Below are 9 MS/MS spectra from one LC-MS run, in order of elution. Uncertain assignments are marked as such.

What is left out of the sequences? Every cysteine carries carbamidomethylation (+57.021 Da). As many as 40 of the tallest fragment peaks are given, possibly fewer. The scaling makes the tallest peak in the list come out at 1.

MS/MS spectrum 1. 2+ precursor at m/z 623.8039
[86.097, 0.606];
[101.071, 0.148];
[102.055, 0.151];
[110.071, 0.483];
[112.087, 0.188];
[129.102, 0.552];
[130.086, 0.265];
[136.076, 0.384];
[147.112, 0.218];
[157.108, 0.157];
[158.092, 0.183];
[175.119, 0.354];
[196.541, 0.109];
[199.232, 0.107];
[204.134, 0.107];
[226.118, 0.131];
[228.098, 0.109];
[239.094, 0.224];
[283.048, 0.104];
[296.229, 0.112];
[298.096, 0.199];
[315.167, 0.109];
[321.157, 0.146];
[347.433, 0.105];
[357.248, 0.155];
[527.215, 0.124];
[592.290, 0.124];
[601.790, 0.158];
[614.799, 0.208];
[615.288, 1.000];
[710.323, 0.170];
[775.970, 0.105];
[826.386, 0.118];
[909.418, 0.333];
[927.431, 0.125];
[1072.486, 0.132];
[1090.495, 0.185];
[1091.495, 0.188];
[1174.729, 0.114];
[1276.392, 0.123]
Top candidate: RYTGTMQAYR
How sure: 99%
Calculated monoisotopic mass: 1245.5924 Da
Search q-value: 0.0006
Ion assignments: 175.119: y1, 826.386: y7, 927.431: y8, 1090.495: y9, 710.323: b6, 909.418: b8, 1072.486: b9, 157.108: y1-H2O, 158.092: y1-NH3, 321.157: y2-NH3, 614.799: prec-H2O(2+), 615.288: prec-NH3(2+), 101.071: Imm-Q, 112.087: Imm-R-NH3, 136.076: Imm-Y, 1091.495: y9 iso1

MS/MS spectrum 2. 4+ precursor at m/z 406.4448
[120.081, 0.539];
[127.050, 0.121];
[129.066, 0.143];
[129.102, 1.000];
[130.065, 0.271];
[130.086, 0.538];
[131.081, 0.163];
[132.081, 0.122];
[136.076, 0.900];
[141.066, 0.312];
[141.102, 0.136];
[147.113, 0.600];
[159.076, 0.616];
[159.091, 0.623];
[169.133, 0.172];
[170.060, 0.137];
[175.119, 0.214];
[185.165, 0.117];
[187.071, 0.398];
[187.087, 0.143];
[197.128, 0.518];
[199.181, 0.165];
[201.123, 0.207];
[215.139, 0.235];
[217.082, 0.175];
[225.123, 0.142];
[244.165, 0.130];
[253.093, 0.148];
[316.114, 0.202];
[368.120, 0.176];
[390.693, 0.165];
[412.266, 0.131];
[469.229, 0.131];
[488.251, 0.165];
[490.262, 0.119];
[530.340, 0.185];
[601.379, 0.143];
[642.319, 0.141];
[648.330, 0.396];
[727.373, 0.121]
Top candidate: DAELWASAHDDHKK
How sure: 90%
Calculated monoisotopic mass: 1621.7485 Da
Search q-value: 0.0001
Ion assignments: 147.113: y1, 412.266: y3, 642.319: y5, 469.229: y8(2+), 187.071: b2, 316.114: b3, 129.102: y1-H2O, 130.086: y1-NH3, 159.076: a2, 368.120: internal HDD, 159.091: Imm-W

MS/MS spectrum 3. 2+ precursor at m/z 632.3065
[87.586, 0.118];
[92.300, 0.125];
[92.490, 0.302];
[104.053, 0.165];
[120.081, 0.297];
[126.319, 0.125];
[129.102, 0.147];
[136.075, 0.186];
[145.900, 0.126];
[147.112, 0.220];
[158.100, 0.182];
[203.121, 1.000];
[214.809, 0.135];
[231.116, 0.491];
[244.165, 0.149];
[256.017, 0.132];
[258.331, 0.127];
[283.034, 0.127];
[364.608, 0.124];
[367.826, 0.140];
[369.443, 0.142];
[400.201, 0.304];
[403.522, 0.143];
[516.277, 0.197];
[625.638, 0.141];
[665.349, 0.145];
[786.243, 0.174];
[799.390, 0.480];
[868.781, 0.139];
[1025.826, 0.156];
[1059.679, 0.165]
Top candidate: MVFSPADGSQPK
How sure: 90%
Calculated monoisotopic mass: 1262.5965 Da
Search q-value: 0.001
Ion assignments: 147.112: y1, 244.165: y2, 516.277: y5, 799.390: y8, 400.201: y8(2+), 231.116: b2, 129.102: y1-H2O, 203.121: a2, 104.053: Imm-M, 120.081: Imm-F

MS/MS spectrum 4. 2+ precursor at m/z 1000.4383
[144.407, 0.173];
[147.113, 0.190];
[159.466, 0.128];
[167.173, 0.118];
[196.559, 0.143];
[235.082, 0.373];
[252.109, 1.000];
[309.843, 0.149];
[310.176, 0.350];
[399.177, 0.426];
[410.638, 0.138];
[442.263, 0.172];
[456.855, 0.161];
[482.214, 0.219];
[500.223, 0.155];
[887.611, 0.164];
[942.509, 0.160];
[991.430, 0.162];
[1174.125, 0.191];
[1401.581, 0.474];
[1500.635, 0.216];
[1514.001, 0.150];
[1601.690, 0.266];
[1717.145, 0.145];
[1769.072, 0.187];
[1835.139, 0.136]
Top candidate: NHFTVAQNEEFEEDYK
How sure: 90%
Calculated monoisotopic mass: 1998.8595 Da
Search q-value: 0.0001
Ion assignments: 147.113: y1, 310.176: y2, 1401.581: y11, 1500.635: y12, 1601.690: y13, 252.109: b2, 399.177: b3, 500.223: b4, 235.082: b2-NH3, 482.214: b4-H2O, 991.430: prec-H2O(2+)

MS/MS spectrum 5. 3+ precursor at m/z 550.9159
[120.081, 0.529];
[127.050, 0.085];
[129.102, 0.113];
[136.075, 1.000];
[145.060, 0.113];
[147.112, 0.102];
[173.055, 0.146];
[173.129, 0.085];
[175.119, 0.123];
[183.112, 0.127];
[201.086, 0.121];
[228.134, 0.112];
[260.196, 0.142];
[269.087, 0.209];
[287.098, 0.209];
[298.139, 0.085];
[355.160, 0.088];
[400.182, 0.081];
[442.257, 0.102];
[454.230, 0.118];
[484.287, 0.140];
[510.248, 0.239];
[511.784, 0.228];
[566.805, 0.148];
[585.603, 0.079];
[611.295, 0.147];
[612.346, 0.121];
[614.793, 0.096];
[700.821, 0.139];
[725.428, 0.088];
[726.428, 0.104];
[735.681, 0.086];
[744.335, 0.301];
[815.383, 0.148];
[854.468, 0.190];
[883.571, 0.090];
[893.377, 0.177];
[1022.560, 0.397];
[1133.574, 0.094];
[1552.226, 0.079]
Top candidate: YSGDRGEAGFTGFMR
How sure: 99%
Calculated monoisotopic mass: 1649.7256 Da
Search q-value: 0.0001
Ion assignments: 175.119: y1, 510.248: y4, 611.295: y5, 815.383: y7, 614.793: y11(2+), 700.821: y13(2+), 744.335: y14(2+), 893.377: b9, 127.050: internal SG-H2O, 145.060: internal SG, 173.055: internal GD, 201.086: internal EA, 120.081: Imm-F, 136.075: Imm-Y

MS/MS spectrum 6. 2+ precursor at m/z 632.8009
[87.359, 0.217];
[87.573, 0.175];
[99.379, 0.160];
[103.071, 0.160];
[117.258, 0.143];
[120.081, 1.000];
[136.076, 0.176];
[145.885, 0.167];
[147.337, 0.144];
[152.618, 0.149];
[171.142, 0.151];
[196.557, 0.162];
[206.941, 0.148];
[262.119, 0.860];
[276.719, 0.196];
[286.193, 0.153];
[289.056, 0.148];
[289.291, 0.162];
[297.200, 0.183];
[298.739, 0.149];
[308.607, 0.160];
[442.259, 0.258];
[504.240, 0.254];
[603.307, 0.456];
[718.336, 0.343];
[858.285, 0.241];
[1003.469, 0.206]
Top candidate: QLDFHQFSDK
How sure: 60%
Ion assignments: 504.240: b4, 1003.469: b8, 120.081: Imm-F

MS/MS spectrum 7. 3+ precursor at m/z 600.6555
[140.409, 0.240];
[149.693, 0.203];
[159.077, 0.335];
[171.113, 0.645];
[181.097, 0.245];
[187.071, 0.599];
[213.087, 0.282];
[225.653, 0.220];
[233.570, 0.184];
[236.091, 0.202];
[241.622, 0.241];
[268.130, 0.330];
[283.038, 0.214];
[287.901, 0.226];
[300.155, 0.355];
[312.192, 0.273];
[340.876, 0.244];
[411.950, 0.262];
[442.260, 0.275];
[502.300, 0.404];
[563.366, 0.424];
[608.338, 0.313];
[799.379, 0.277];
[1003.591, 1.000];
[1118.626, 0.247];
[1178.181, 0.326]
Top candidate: DAIPTSPDPTLEFLRK
How sure: 90%
Calculated monoisotopic mass: 1798.9465 Da
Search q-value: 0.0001
Ion assignments: 563.366: y4, 1003.591: y8, 502.300: y8(2+), 1118.626: y9, 608.338: y10(2+), 187.071: b2, 300.155: b3, 159.077: a2, 213.087: internal PD, 312.192: internal IPT

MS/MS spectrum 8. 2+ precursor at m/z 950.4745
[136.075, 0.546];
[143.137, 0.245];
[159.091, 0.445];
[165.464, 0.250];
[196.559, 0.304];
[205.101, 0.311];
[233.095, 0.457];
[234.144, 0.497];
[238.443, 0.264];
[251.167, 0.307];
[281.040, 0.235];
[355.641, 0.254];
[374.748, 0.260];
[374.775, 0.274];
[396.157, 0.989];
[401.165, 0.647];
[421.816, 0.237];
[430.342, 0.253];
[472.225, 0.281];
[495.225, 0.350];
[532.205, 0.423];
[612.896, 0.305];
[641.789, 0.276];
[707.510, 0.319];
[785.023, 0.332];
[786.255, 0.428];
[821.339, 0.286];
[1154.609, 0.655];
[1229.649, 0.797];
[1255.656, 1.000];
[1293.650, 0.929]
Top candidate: DDLGMITSSQSLAYAISK
How sure: 90%
Calculated monoisotopic mass: 1898.9295 Da
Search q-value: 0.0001
Ion assignments: 234.144: y2, 1154.609: y11, 1255.656: y12, 401.165: b4, 532.205: b5, 136.075: Imm-Y

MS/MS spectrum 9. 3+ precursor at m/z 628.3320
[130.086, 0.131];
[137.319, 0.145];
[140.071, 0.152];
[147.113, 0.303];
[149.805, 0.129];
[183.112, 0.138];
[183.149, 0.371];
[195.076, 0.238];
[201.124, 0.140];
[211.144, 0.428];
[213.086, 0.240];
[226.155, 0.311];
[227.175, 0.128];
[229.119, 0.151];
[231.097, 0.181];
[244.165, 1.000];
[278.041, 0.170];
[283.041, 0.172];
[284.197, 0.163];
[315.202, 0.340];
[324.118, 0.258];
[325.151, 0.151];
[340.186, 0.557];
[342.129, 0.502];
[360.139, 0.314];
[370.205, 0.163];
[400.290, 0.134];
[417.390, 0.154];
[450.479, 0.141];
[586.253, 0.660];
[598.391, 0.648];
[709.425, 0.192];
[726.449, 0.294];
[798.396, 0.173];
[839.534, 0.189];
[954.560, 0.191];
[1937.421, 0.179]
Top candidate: ETEVPLEMDIQGLLAPK
How sure: 99%
Calculated monoisotopic mass: 1881.9758 Da
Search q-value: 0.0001
Ion assignments: 147.113: y1, 244.165: y2, 315.202: y3, 598.391: y6, 726.449: y7, 839.534: y8, 954.560: y9, 231.097: b2, 360.139: b3, 130.086: y1-NH3, 226.155: y2-H2O, 709.425: y7-NH3, 213.086: b2-H2O, 342.129: b3-H2O, 183.149: internal PL-CO, 201.124: internal EV-CO, 211.144: internal PL, 227.175: internal LL, 229.119: internal EV, 284.197: internal GLL, 340.186: internal PLE, 586.253: internal PLEMD

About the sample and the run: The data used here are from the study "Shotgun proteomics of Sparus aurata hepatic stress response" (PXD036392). organism=Sparus aurata. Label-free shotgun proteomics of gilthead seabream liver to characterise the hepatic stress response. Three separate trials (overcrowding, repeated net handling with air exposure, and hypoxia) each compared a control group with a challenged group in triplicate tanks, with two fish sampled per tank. Sample details: material: liver; trial: overcrowding; time: 54 days. Protein cleavage by trypsin. Which instrument? Q Exactive.